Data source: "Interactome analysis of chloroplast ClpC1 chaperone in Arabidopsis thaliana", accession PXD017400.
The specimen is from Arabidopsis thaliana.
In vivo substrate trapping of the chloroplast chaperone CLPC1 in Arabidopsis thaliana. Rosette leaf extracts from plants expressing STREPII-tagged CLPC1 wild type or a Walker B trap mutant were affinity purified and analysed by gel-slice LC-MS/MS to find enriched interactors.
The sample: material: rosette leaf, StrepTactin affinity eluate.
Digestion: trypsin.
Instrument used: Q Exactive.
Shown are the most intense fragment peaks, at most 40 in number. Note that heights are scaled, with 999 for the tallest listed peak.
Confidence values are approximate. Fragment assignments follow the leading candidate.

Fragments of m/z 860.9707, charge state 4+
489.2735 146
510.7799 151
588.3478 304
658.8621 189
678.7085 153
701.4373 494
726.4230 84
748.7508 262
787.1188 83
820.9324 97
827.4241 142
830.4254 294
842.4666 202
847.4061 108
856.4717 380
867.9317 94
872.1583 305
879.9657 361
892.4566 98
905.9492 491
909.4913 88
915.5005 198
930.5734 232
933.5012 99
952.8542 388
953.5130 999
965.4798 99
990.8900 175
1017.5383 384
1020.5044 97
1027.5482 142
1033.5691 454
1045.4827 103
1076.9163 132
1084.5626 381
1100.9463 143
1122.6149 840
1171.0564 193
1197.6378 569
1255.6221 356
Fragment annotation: 953.5130: y16(2+); 1122.6149: y19(2+); 1197.6378: b11; 701.4373: y6; 1033.5691: y26(3+); 952.8542: y24(3+); 1017.5383: y17(2+); 1084.5626: b10; 856.4717: prec-H2O(4+); 879.9657: y15(2+); 872.1583: y22(3+); 588.3478: y5; 830.4254: y14(2+); 748.7508: y19(3+); 930.5734: y8; 658.8621: y11(2+); 678.7085: y17(3+); 489.2735: y4; 827.4241: b8
Top hit: AAAEELLEKEIPLKFVEVDEEQTKLVLSNR
Confidence: 90%
PTMs: none; Chemical formula: C153H254N38O51; Calculated monoisotopic mass: 3439.8450 Da; Intensity explained: 69%; Cleavages seen: 14 of 29; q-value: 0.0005